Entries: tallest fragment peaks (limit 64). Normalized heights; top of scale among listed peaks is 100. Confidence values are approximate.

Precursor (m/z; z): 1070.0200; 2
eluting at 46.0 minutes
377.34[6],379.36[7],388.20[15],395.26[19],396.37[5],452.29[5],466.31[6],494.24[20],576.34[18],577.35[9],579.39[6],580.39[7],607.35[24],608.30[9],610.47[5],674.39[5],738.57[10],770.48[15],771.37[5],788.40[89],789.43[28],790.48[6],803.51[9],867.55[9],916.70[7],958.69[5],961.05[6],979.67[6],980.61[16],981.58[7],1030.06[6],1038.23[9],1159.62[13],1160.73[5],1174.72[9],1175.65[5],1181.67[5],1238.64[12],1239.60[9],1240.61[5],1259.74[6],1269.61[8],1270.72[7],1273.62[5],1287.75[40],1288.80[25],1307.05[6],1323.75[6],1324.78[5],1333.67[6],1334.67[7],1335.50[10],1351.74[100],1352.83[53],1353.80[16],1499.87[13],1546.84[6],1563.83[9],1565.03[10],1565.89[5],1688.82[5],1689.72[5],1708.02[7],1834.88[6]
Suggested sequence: (itraq8)-M(ox)SAQELSNGIPDSGHLY
Probability correct: 99%
PTMs: an iTRAQ 8-plex tag on the N-terminus and oxidation on M1
Molecular formula: C84[13C]7H143N24[15N]O32S
Precursor mass error: -0.1 ppm
Share of listed intensity explained: 56%
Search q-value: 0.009
From protein: Presequence protease, mitochondrial (Pitrm1, A0A0G2K6D5)
Neutral mass: 2138.025 Da
Stretches of unproven order: S2-A3, S7-N8, P11-D12, S13-G14, H15-L16
Marked peaks:
* 1351.74 = b10
* 788.40 = y7
* 1352.83 = b10 iso1
* 789.43 = y7 iso1
* 576.34 = y5
* 980.61 = b6
* 770.48 = y7-H2O
* 1159.62 = y11
* 1238.64 = b9
* 738.57 = b4
* 867.55 = b5
* 1239.60 = b9 iso1
* 1563.83 = b12
* 577.35 = y5 iso1
* 580.39 = y11(2+)
* 1334.67 = b10-NH3
* 981.58 = b6 iso1
* 1708.02 = b14
* 1546.84 = b12-NH3
* 1323.75 = a10
* 1333.67 = b10-H2O
* 979.67 = b16(2+)
* 610.47 = b3
* 1181.67 = b8
* 1160.73 = y11 iso1
* 452.29 = b1
* 674.39 = y6-NH3

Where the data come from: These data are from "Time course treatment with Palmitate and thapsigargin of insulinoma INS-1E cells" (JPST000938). The sample was sourced from Rattus rattus. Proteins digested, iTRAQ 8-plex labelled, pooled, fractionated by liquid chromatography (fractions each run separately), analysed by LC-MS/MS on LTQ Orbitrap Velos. Peptides were generated by digestion with trypsin. The instrument in this experiment was LTQ Orbitrap Velos; ions were fragmented by CID. Low-resolution MS/MS; allow 0.5 m/z on fragment masses.